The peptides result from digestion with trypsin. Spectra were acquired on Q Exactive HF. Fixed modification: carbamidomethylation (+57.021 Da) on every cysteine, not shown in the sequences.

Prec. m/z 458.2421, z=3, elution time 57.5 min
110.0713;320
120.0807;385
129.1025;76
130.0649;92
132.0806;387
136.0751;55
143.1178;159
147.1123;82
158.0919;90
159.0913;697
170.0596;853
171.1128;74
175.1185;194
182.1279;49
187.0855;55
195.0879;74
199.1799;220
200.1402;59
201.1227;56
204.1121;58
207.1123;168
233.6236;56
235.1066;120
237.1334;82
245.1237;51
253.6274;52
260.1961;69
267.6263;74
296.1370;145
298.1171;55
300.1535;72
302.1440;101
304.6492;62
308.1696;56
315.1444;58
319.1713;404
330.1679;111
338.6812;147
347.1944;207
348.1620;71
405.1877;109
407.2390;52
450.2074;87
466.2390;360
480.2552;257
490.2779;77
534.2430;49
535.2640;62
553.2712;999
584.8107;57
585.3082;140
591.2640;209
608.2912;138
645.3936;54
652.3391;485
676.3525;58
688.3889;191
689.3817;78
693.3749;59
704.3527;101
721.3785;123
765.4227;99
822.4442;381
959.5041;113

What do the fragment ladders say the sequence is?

The neutral mass is 1371.704 Da for the 3+ precursor at m/z 458.2421.

Reading the y ions from the C-terminus, with water plus a proton (19.018) as the start:
y1 175.1185: +156.1007 = R
y3 319.1713: +144.0528 = a gap (could be G + S, in either order)
y4 466.2390: +147.0677 = F
y5 553.2712: +87.0322 = S
y6 652.3391: +99.0679 = V
y7 765.4227: +113.0836 = L/I
y8 822.4442: +57.0215 = G
y9 959.5041: +137.0599 = H
From the last y ion up to MH+: 413.21 = a gap, not read here

For the b series, read from the N-terminus and start from a proton (1.007):
b2 315.1444: +314.1371 = a gap (could be Q + W, in either order)
b? 608.2912: +293.1468 = a gap (could be H + R, in either order)
b? 721.3785: +113.0873 = L/I

Between the cleavages of b 315.1444 and y 959.5041, by the precursor mass: 99.07 = V

What the steps support is (314.1371 Da)VHGLVSF(144.0528 Da)R; they leave the rest open. Leu and Ile weigh the same, so both are written L.

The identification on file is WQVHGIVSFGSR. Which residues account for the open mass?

WQ accounts for the 314.1371 gap (calc. 314.138).
GS accounts for the 144.0528 gap (calc. 144.053).
Its calculated mass is 1371.705 Da, and the precursor gives 1371.704.

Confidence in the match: 99%
Peak labels: y1 (175.1185); y3 (319.1713); y4 (466.2390); y4²⁺ (233.6236); y5 (553.2712); y6 (652.3391); y7 (765.4227); y8 (822.4442); y9 (959.5041); y9²⁺ (480.2552); b2 (315.1444); b5 (608.2912); b5²⁺ (304.6492); b6 (721.3785); y1-NH3 (158.0919); y2-NH3 (245.1237); y3-NH3 (302.1440); y5-H2O (535.2640); y11-H2O²⁺ (584.8107); y11-NH3²⁺ (585.3082); b2-NH3 (298.1171); b4-NH3 (534.2430); b4-NH3²⁺ (267.6263); b5-NH3 (591.2640); b5-NH3²⁺ (296.1370); b6-NH3 (704.3527); int. GI-CO (143.1178); int. GI (171.1128); int. HG (195.0879); int. SF-CO (207.1123); int. SF (235.1066); int. VH (237.1334); int. HGI (308.1696); int. VHGI (407.2390); imm H (110.0713); imm F (120.0807); imm W (159.0913)